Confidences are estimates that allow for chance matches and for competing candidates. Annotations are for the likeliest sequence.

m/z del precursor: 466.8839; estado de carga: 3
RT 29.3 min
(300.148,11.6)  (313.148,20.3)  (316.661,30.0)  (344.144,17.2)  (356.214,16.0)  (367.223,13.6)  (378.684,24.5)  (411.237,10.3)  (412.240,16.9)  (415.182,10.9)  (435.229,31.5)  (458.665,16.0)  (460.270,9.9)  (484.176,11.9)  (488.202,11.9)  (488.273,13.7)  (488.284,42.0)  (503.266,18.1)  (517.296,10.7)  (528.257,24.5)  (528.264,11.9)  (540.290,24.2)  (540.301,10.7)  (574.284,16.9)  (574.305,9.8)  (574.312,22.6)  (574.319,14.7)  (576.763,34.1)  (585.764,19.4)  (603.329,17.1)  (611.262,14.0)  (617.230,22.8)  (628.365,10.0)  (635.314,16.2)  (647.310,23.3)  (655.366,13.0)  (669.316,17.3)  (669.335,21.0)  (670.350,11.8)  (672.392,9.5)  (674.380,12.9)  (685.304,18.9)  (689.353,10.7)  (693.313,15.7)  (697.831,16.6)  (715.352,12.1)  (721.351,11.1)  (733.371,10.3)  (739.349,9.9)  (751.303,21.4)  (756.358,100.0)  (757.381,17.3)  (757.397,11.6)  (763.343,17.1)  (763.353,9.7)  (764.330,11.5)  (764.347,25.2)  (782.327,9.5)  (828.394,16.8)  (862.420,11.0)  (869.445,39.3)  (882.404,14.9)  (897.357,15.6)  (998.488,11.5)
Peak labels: 540.290 [y_4]; 669.335 [y_5 +E]; 756.358 [y_6 +S]; 378.684 [y_6^2]; 869.445 [y_7 +I]; 435.229 [y_7^2]; 998.488 [y_8 +E]; 528.257 [y_9^2 +G]; 585.764 [y_10^2 +D]; 344.144 [b_3 +DLD]; 576.763 [y_10-H2O^2]; 415.182 [int. LDGE]
Plausible peptides:
1. DLDGEISEEHVR (very strong, 99%)
Mods: none
Chemical formula: C57H91N17O24
Matched intensity: 31%
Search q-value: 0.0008
Protein match: GTP-binding protein (NEF87_004402, A0ABY6HZ16)
Position in protein: 128-139
Protein's organism: Candidatus Lokiarchaeum
Precursor neutral mass: 1397.630 Da
Stretches of unproven order: D1-L2, E9-R12

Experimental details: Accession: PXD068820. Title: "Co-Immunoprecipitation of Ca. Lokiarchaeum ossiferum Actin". Organism(s): Candidatus Lokiarchaeum ossiferum. Sample details: material: formaldehyde-crosslinked cell lysate; treatment: IgG beads (control); extract: immunoprecipitation, on-bead digest. Proteolytic enzyme: trypsin. The instrument was timsTOF HT.